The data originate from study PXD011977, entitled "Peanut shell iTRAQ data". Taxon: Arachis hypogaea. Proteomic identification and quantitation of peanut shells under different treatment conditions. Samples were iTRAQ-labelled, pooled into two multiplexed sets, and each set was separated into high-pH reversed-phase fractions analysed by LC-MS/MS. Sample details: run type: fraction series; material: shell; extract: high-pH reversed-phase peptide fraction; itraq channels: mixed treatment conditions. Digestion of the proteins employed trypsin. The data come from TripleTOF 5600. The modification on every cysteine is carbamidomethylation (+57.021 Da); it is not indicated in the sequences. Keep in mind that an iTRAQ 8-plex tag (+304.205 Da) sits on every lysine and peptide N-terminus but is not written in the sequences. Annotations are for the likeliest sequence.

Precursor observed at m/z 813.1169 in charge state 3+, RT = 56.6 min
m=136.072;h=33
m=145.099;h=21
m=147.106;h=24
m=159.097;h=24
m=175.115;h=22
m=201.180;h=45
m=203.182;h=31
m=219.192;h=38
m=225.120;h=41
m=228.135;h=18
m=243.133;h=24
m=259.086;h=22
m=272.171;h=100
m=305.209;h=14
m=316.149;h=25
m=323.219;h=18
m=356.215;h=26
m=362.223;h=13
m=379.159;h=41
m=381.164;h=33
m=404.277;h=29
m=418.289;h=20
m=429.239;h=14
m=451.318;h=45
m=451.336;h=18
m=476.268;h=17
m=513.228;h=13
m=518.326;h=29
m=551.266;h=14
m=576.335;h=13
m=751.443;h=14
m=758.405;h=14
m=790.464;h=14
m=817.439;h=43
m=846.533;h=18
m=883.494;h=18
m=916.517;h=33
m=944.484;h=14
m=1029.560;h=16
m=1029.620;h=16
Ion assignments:
272.17	y2
404.28	b1
518.33	b2
817.44	b5
883.49	y7
916.52	b6
First choice: VNPSDVIILEGILVFHDPR
Match confidence: probable, 90%
Also possible: none in contention
PTMs: only the fixed ones | Molecular formula: C105[13C]7H181N28[15N]O31 | Calculated monoisotopic mass: 2436.3683 Da | Mass error: -16.2 ppm | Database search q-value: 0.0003